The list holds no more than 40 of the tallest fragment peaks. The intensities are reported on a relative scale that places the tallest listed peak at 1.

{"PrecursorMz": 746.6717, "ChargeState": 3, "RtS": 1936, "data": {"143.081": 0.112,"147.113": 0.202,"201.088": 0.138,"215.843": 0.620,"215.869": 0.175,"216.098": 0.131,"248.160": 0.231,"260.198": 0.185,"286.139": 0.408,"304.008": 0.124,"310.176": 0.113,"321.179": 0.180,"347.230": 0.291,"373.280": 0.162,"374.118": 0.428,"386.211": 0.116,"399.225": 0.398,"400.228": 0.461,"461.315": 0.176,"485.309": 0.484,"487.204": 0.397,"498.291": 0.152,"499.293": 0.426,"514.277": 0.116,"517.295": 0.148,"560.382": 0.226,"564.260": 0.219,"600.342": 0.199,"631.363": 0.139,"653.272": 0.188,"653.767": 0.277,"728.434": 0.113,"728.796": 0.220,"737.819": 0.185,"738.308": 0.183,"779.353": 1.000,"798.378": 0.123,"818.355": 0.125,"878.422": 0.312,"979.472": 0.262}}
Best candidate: AAAEESAGTLDGGETVSQNESSK
Chance of being right: 0.90
Also possible: none
Modified residues: none
Elemental formula: C88H144N26O42
Mass error: +0.1 ppm
Matched intensity: 28%
Bonds covered: 7 of 22
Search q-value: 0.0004
From protein: Pre-B-cell leukemia transcription factor-interacting protein 1 (PBXIP1, A6QLY7)
Protein positions: 47-69
Protein's organism: Bos taurus
Neutral mass: 2236.993 Da
Ion assignments:
779.353,y7
286.139,LDG internal
878.422,y8
979.472,y9
564.260,y5
147.113,y1
321.179,y3
216.098,SAG internal
143.081,b2

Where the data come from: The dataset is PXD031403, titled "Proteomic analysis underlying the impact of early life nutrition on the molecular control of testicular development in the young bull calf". The sample is from Bos taurus. Experimental condition: material: testes parenchyma. Proteolytic enzyme: trypsin. Fragmentation by HCD; spectra measured on Q Exactive.